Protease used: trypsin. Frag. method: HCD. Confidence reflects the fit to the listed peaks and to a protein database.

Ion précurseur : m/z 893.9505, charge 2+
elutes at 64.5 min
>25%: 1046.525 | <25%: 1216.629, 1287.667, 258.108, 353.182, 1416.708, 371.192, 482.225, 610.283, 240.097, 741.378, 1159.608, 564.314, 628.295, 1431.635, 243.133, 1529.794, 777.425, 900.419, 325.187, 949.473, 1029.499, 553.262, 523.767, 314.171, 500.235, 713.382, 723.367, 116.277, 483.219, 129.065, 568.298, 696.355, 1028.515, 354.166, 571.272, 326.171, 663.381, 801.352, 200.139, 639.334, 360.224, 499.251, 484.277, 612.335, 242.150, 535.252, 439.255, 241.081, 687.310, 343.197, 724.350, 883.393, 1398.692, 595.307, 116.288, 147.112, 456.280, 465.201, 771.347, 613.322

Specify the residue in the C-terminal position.
Lysine (K)

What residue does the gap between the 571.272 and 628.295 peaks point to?
The spacing of 57.023 matches glycine (G), whose residue mass is 57.021.

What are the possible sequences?
EQLEAGLPGDNVGFNVK - 99%

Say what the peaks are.
147.112 [y1+], 360.224 [y3+], 564.314 [y5+], 663.381 [y6+], 777.425 [y7+], 949.473 [y9+], 1046.525 [y10+], 523.767 [y10++], 1159.608 [y11+], 1216.629 [y12+], 1287.667 [y13+], 1416.708 [y14+], 1529.794 [y15+], 258.108 [b2+], 371.192 [b3+], 500.235 [b4+], 571.272 [b5+], 628.295 [b6+], 741.378 [b7+], 1028.515 [y10-H2O+], 1029.499 [y10-NH3+], 1398.692 [y14-H2O+], 240.097 [b2-H2O+], 241.081 [b2-NH3+], 353.182 [b3-H2O+], 354.166 [b3-NH3+], 482.225 [b4-H2O+], 553.262 [b5-H2O+], 610.283 [b6-H2O+], 723.367 [b7-H2O+], 724.350 [b7-NH3+], 343.197 [a3+], 713.382 [a7+], 129.065 [AG internal], 242.150 [QL internal], 243.133 [LE internal], 314.171 [LEA internal], 325.187 [GLPG internal], 483.219 [PGDNV internal]

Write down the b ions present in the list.
b2, b3, b4, b5, b6 and b7.

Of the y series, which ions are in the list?
y1, y3, y5, y6, y7, y9, y10, y11, y12, y13, y14 and y15.

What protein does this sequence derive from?
Elongation factor 1-alpha (Rt10032_c19g6138, A0A511KP50, Rhodotorula toruloides), residues 295 to 311 (not unique: other genes encoding it, 4).